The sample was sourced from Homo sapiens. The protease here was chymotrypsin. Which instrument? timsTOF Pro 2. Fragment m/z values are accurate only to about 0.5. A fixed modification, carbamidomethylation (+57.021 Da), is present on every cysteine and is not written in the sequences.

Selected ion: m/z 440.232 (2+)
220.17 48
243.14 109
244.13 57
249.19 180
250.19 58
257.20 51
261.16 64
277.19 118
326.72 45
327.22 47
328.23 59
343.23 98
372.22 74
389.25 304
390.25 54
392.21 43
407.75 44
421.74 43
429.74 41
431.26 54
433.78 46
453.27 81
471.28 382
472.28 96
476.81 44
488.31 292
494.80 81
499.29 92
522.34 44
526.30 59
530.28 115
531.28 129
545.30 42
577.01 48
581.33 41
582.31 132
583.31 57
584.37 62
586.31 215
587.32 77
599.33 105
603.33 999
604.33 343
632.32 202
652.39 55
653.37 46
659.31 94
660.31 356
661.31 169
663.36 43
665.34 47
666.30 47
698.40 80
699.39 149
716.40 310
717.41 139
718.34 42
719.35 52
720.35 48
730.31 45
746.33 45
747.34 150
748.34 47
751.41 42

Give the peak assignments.
y2 261.16
y3 389.25
y4 488.31
y5 603.33
y6 716.40
b2 277.19
b3 392.21
b6 747.34
y2-H2O 243.14
y3-NH3 372.22
y4-NH3 471.28
y5-NH3 586.31
y6-H2O 698.40
y6-NH3 699.39
b6-NH3 730.31
a2 249.19
y3 isotope 390.25
y4-NH3 isotope 472.28
y5-NH3 isotope 587.32
y5 isotope 604.33
y6 isotope 717.41
b6 isotope 748.34

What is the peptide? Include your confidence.
YLDVKQN
Confidence in the match: near certain, 99%

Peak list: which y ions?
y2, y3, y4, y5 and y6.

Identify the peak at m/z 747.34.
m/z 747.34 represents b6, namely the first 6 residues (YLDVKQ), charge 1+.

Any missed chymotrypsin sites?
The sequence shows 2: after Y1 and L2.